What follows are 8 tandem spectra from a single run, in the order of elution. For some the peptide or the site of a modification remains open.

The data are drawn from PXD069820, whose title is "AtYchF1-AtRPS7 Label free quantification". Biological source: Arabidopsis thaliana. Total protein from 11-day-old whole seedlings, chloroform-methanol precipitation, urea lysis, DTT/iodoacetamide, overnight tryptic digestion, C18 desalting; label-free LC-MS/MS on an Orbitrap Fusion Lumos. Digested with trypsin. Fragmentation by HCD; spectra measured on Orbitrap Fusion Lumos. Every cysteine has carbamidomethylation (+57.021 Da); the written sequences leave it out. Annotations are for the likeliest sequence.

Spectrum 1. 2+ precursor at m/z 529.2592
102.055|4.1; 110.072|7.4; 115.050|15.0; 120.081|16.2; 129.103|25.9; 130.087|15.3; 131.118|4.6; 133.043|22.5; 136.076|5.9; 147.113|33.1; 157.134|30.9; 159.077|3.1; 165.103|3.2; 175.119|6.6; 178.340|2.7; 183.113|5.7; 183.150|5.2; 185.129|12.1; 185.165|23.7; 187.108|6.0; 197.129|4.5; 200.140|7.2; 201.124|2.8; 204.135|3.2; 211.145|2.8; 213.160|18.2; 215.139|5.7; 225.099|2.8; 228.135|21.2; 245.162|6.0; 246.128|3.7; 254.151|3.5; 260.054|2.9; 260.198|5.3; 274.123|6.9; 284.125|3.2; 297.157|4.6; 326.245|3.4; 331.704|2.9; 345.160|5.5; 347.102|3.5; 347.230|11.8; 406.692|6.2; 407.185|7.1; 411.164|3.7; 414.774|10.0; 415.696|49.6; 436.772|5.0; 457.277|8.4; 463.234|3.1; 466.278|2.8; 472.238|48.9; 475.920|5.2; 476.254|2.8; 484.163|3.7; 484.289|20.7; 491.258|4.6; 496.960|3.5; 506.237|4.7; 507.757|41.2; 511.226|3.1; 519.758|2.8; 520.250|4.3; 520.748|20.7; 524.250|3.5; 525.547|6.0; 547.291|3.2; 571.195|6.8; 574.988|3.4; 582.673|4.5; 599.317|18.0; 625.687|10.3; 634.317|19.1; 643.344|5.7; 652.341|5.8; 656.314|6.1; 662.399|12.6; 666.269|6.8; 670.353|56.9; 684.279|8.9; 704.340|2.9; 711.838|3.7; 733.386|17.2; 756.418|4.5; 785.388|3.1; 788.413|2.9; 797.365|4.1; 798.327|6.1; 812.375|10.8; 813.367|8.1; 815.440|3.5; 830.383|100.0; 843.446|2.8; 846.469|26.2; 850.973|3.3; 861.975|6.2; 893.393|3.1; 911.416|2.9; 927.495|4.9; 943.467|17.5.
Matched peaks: 110.07 -> immonium H; 115.05 -> b1; 129.10 -> y1-H2O; 130.09 -> y1-NH3; 133.04 -> immonium C(cam); 147.11 -> y1; 183.11 -> int(SI-H2O); 200.14 -> a2; 201.12 -> int(SI); 225.10 -> int(HS); 228.14 -> b2; 246.13 -> int(LC-CO); 260.20 -> y2; 274.12 -> int(LC); 345.16 -> int(LCA); 347.10 -> int(CAD); 347.23 -> y3; 406.69 -> y7-H2O++; 407.19 -> y7-NH3++; 411.16 -> int(ADHS); 415.70 -> y7++; 463.23 -> y8-H2O++; 466.28 -> y4-H2O; 472.24 -> y8++; 484.16 -> int(CADH); 484.29 -> y4; 520.25 -> precursor-H2O++; 520.75 -> precursor-NH3++; 599.32 -> y5; 652.34 -> y6-H2O; 670.35 -> y6; 798.33 -> b7; 812.38 -> y7-H2O; 830.38 -> y7; 893.39 -> b8-H2O; 943.47 -> y8
Leading candidate: (carb)-ALCADHSIK, 85%

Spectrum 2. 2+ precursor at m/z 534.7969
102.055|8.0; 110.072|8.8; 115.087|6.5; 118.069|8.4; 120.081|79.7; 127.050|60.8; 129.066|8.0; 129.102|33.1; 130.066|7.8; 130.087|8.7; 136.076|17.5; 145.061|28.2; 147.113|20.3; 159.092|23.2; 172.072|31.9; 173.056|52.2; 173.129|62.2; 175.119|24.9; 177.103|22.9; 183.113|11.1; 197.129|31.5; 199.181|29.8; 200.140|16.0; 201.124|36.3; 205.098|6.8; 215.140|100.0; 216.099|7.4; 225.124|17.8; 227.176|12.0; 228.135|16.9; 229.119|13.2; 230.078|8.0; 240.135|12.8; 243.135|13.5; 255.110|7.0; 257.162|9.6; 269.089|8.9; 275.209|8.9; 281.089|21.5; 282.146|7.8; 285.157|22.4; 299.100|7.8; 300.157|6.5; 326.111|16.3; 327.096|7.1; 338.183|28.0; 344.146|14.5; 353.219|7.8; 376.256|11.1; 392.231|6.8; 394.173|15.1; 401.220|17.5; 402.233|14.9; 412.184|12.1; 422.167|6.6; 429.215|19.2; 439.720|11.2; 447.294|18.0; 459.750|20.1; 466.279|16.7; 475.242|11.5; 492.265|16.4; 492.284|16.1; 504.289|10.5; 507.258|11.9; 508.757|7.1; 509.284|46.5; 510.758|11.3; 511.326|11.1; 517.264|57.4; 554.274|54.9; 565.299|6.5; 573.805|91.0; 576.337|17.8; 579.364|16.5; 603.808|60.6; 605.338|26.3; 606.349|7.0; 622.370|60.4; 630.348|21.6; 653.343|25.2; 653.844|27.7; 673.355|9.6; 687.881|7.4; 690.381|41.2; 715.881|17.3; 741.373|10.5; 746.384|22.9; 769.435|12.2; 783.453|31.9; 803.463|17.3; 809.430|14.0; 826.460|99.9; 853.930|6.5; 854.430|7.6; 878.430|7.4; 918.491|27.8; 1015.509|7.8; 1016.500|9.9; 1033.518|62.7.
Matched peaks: 102.06 -> a1; 120.08 -> immonium F; 136.08 -> immonium Y; 175.12 -> y1; 215.14 -> a2; 225.12 -> b2-H2O; 243.14 -> b2; 282.15 -> b3-H2O; 300.16 -> b3; 338.18 -> y2; 429.22 -> b4-H2O; 509.28 -> y3; 605.34 -> y4-NH3; 622.37 -> y4; 769.44 -> y5; 809.43 -> y6-NH3; 826.46 -> y6
Leading candidate: EIGFIK(carb)YR, 90%

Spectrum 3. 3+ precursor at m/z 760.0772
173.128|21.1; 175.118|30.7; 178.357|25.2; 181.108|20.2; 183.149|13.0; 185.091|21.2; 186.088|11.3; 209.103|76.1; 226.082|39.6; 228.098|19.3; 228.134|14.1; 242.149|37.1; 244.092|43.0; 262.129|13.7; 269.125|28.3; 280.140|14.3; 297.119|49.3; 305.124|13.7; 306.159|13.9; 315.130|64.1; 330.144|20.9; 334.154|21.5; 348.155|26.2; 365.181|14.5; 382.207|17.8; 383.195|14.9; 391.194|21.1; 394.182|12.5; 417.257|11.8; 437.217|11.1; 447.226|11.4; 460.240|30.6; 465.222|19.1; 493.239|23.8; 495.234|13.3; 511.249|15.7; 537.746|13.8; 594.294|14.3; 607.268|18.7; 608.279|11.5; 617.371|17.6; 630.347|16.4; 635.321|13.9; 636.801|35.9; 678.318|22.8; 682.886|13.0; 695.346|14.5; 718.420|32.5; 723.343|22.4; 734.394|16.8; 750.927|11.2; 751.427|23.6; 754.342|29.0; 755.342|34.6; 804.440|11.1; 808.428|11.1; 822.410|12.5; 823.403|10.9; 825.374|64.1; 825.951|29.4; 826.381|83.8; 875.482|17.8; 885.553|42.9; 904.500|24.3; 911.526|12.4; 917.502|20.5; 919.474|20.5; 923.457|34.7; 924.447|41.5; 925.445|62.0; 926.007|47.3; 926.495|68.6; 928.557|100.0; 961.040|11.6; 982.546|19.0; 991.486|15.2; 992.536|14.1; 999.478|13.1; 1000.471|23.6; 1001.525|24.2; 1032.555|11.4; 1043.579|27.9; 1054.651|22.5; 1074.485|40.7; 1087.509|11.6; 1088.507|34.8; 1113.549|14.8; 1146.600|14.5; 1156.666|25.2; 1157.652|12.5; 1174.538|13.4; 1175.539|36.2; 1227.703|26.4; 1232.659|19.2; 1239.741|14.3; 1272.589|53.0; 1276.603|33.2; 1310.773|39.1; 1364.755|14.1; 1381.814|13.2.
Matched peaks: 175.12 -> y1; 226.08 -> b2-H2O; 244.09 -> b2; 297.12 -> b3-H2O; 315.13 -> b3; 417.26 -> y3; 437.22 -> int(HALD); 511.25 -> b5-H2O; 617.37 -> y5; 682.89 -> y12++; 718.42 -> y6; 825.95 -> y15++; 875.48 -> y16++; 911.53 -> y8-NH3; 926.01 -> y17++; 928.56 -> y8; 982.55 -> y18++; 1043.58 -> y9; 1156.67 -> y10; 1227.70 -> y11; 1364.76 -> y12
Leading candidate: ENAITVGTQHALDPLTTVK(carb)AR, 85%

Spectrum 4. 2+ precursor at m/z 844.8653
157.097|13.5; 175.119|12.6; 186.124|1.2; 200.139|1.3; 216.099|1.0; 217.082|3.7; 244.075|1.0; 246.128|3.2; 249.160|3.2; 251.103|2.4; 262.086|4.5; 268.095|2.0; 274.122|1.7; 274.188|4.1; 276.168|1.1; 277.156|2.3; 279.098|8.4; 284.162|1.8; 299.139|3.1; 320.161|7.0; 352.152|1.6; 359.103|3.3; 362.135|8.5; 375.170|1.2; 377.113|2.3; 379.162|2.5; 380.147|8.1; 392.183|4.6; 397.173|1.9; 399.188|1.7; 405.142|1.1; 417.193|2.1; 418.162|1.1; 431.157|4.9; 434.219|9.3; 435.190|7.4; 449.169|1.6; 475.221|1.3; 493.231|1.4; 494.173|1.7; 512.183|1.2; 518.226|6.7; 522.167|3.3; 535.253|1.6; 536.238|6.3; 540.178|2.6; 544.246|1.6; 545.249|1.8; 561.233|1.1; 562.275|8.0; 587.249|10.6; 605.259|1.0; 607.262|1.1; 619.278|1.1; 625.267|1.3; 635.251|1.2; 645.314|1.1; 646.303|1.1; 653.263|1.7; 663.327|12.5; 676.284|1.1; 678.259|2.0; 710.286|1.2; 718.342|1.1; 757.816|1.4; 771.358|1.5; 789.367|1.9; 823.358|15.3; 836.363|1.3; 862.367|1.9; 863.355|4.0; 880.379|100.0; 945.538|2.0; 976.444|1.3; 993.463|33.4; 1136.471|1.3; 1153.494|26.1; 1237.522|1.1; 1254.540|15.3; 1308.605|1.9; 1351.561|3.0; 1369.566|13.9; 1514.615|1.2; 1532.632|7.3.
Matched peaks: 157.10 -> b1; 175.12 -> y1; 217.08 -> int(DT); 244.08 -> int(TC-H2O); 246.13 -> int(CI-CO); 251.10 -> int(YD-CO); 262.09 -> int(TC); 274.12 -> int(CI); 274.19 -> y2; 279.10 -> int(YD); 320.16 -> b2; 359.10 -> int(DTC-H2O); 362.14 -> int(YDT-H2O); 375.17 -> int(TCI); 377.11 -> int(DTC); 380.15 -> int(YDT); 417.19 -> y3-NH3; 434.22 -> y3; 435.19 -> b3; 518.23 -> b4-H2O; 536.24 -> b4; 540.18 -> int(YDTC); 545.25 -> y4-NH3; 562.28 -> y4; 645.31 -> y5-H2O; 646.30 -> y5-NH3; 663.33 -> y5; 676.28 -> y11-H2O++; 678.26 -> b5-H2O; 757.82 -> y12-H2O++; 823.36 -> y6; 862.37 -> y7-H2O; 863.36 -> y7-NH3; 880.38 -> y7; 976.44 -> y8-NH3; 993.46 -> y8; 1136.47 -> y9-NH3; 1153.49 -> y9; 1254.54 -> y10; 1351.56 -> y11-H2O; 1369.57 -> y11; 1514.62 -> b12; 1532.63 -> y12
Leading candidate: (carb)-IYDTCIGCTQCVR, 85%

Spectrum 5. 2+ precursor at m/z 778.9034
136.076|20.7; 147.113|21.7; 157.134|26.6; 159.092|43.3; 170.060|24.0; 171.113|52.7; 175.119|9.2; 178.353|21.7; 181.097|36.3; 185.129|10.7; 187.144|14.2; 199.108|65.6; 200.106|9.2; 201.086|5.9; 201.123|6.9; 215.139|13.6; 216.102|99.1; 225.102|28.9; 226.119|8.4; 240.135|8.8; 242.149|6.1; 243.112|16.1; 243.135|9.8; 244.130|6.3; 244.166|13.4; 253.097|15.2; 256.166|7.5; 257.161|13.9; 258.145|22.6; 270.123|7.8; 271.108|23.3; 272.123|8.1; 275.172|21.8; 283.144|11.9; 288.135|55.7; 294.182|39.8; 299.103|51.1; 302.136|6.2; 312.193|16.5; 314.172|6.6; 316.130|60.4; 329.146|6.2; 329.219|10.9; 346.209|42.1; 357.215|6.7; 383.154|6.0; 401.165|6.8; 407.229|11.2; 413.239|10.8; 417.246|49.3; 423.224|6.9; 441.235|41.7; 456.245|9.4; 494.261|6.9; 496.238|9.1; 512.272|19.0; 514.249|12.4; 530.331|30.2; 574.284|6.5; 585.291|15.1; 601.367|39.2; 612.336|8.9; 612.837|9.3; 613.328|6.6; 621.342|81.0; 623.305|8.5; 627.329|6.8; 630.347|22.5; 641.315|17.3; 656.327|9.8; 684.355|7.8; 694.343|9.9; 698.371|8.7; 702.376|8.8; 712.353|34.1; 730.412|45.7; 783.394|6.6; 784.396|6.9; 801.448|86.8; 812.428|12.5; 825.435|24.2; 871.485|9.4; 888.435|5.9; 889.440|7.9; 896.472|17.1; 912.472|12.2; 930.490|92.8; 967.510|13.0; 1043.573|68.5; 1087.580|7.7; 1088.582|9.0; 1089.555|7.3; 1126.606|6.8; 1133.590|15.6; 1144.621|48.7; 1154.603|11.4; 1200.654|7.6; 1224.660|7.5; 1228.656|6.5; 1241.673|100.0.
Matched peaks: 147.11 -> y1; 157.13 -> int(AL-CO); 159.09 -> immonium W; 171.11 -> int(PT-CO); 181.10 -> int(PT-H2O); 185.13 -> int(AL); 187.14 -> int(TL-CO); 199.11 -> int(PT); 201.09 -> int(EA); 215.14 -> int(TL); 243.14 -> int(LE); 256.17 -> int(ALA); 257.16 -> y2-H2O; 258.15 -> y2-NH3; 272.12 -> int(AEA); 275.17 -> y2; 288.14 -> a2; 294.18 -> int(PTL-H2O); 312.19 -> int(PTL); 314.17 -> int(LEA); 316.13 -> b2; 346.21 -> y3; 401.17 -> int(EAEA); 417.25 -> y4; 441.24 -> int(EPTL); 512.27 -> int(PTLEA); 530.33 -> y5; 601.37 -> y6; 612.34 -> y12-H2O++; 612.84 -> y12-H2O++ isotope; 621.34 -> y12++; 641.32 -> int(PTLEAE); 730.41 -> y7; 801.45 -> y8; 912.47 -> y9-H2O; 930.49 -> y9; 1043.57 -> y10; 1126.61 -> y11-H2O; 1144.62 -> y11; 1224.66 -> y12-NH3; 1241.67 -> y12
Leading candidate: WEPTLEAEALAAQK, 99%

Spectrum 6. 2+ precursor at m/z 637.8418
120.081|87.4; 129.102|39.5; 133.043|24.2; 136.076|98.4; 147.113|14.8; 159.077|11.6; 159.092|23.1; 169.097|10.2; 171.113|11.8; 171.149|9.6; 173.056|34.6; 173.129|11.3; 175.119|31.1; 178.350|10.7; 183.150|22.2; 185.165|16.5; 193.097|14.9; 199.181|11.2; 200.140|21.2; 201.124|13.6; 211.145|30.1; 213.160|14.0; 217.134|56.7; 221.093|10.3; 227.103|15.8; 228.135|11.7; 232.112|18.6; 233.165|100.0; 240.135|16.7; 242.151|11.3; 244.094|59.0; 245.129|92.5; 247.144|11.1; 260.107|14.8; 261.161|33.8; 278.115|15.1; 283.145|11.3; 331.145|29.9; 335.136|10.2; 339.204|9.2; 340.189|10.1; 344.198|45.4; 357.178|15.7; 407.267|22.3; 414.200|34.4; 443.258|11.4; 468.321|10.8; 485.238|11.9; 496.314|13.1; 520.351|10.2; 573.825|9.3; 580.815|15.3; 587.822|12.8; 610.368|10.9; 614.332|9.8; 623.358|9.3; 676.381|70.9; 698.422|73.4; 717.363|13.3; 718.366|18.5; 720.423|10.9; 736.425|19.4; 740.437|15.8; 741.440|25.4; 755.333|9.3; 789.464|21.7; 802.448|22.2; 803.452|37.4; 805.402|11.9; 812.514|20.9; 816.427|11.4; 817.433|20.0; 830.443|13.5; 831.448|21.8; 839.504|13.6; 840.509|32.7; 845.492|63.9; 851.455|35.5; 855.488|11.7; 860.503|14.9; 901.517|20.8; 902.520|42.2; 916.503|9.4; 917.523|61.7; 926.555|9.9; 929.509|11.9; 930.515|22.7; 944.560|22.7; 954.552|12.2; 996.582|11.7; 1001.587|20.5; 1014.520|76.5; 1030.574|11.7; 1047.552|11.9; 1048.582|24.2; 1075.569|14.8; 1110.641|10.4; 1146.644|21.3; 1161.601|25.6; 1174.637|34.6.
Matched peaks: 120.08 -> immonium F; 129.10 -> y1-H2O; 136.08 -> immonium Y; 147.11 -> y1; 233.17 -> a2; 261.16 -> b2; 407.27 -> y3; 520.35 -> y4; 736.43 -> y6; 755.33 -> b6; 851.46 -> y7; 1014.52 -> y8
Leading candidate: LFYDTDIFLK, 85%

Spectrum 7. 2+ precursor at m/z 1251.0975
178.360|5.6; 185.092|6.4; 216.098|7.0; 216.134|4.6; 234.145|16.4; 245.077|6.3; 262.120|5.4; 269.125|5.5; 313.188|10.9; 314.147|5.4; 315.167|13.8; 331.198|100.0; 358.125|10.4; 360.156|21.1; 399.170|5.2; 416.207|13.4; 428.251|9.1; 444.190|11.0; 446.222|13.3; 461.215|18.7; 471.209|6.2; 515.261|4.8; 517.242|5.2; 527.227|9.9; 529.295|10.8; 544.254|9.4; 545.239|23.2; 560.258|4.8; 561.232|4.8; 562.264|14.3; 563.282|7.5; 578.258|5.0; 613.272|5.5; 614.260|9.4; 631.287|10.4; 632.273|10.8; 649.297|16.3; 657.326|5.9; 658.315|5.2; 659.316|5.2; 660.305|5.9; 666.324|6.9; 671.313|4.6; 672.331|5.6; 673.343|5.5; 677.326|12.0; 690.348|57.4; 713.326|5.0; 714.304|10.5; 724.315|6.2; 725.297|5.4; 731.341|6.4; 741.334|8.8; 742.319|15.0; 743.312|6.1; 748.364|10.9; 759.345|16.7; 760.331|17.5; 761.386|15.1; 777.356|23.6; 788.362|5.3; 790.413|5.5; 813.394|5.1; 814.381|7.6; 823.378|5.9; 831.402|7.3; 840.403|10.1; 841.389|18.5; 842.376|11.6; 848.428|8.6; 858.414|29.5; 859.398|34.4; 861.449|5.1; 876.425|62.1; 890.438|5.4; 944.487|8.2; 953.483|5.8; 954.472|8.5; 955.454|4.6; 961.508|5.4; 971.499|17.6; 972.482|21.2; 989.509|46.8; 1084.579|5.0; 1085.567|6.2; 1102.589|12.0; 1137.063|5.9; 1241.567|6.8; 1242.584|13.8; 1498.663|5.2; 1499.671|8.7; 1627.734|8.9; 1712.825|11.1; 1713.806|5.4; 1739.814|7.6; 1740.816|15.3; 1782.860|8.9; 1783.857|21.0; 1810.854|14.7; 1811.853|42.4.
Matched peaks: no assignments
Leading candidate: no peptide assigned

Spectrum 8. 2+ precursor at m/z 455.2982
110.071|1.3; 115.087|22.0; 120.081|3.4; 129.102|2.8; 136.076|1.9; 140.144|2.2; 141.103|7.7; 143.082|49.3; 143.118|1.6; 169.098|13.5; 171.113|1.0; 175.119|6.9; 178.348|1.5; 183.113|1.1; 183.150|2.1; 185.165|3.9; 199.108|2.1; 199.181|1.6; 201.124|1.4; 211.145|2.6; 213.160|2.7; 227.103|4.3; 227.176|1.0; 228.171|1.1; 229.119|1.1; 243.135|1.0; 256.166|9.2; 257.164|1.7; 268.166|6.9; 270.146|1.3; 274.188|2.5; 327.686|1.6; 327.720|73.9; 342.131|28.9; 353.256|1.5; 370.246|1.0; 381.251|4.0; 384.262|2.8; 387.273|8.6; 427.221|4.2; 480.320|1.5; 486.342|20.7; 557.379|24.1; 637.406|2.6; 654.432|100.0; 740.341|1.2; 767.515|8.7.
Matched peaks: 115.09 -> a1; 141.10 -> int(PA-CO); 143.08 -> b1; 143.12 -> int(AV-CO); 169.10 -> int(PA); 171.11 -> int(AV); 175.12 -> y1; 183.15 -> int(LP-CO); 185.17 -> int(VI-CO); 211.15 -> int(LP); 213.16 -> int(VI); 228.17 -> a2; 256.17 -> b2; 257.16 -> y2-NH3; 268.17 -> int(PAV); 274.19 -> y2; 327.72 -> y6++; 370.25 -> y3-NH3; 381.25 -> int(LPAV); 384.26 -> y7++; 387.27 -> y3; 480.32 -> int(PAVIV); 486.34 -> y4; 557.38 -> y5; 637.41 -> y6-NH3; 654.43 -> y6; 767.52 -> y7
Leading candidate: (carb)-VLPAVIVR, 90%